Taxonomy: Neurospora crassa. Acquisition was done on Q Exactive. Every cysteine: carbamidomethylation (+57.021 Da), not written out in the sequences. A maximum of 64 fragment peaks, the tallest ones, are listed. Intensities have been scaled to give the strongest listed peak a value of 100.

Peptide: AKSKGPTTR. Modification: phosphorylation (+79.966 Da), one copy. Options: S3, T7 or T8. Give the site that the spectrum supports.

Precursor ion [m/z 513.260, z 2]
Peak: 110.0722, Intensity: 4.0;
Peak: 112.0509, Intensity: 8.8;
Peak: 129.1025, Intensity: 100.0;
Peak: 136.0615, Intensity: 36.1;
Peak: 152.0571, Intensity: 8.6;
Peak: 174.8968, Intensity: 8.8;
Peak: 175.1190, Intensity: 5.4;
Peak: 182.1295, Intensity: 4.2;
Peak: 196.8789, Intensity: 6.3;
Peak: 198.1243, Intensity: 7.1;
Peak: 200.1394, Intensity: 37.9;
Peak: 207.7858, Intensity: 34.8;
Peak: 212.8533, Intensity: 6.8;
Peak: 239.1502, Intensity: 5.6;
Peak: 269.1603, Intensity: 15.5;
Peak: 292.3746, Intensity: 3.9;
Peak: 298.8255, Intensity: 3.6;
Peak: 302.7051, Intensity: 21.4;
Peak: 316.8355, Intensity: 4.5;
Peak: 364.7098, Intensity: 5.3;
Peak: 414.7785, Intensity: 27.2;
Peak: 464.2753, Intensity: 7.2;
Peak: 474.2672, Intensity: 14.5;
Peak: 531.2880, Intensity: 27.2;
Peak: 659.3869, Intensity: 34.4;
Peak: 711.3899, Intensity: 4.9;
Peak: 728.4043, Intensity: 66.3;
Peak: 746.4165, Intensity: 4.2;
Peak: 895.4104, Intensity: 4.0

Localized to S3: AKS[Phospho]KGPTTR. Evidence: y4 at 474.2672, y5 at 531.2880 and y6 at 659.3869. Fits S3. Does not fit T7. Evidence: y4 at 474.2672, y5 at 531.2880 and y6 at 659.3869. Fits S3. Does not fit T8.

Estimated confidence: 99%
Peaks accounted for:
* 175.12 = y1
* 182.13 = b2-H2O
* 200.14 = b2
* 269.16 = b3-H3PO4
* 364.71 = y7-H3PO4++
* 464.28 = prec-H3PO4++
* 474.27 = y4
* 531.29 = y5
* 659.39 = y6
* 728.40 = y7-H3PO4